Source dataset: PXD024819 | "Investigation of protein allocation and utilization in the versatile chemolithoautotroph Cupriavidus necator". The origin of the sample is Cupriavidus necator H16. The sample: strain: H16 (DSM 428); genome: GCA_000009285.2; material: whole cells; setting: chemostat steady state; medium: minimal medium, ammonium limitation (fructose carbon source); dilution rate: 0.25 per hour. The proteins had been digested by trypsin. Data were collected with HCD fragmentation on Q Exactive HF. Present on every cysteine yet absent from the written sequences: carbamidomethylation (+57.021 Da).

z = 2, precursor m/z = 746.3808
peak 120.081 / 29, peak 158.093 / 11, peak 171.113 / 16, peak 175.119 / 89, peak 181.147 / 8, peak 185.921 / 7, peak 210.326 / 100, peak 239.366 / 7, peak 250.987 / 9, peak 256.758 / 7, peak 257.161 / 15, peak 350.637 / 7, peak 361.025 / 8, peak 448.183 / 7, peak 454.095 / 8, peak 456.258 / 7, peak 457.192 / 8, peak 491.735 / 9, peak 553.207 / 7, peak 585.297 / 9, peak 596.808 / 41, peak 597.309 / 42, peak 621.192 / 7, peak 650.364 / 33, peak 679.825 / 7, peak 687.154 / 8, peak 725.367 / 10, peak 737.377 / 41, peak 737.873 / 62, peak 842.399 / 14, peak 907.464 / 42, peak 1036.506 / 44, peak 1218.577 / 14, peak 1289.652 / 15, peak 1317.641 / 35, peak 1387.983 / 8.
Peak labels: 175.119 [y1], 737.873 [p-NH3++], 1036.506 [y10], 907.464 [y9], 597.309 [y11++ iso1], 737.377 [p-H2O++], 596.808 [y11++], 1317.641 [b13], 650.364 [y6], 120.081 [Imm-F], 171.113 [b2], 257.161 [y2-NH3], 1289.652 [a13], 842.399 [b8], 1218.577 [b12], 158.093 [y1-NH3], 491.735 [b10-H2O++], 585.297 [b5], 456.258 [b4]
Candidate peptides:
1. VAEREGAEASFAVR - confident
Modifications: none
Intensity explained: 72%
Backbone bonds with an ion: 7 of 13
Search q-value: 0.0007
Protein: Phosphoenolpyruvate synthase (ppsA, Q0KA33)
Residues: 116-129
Taxon: Cupriavidus necator
Order not fixed by the main ion series: V1-A2, G6-E8, A9-A12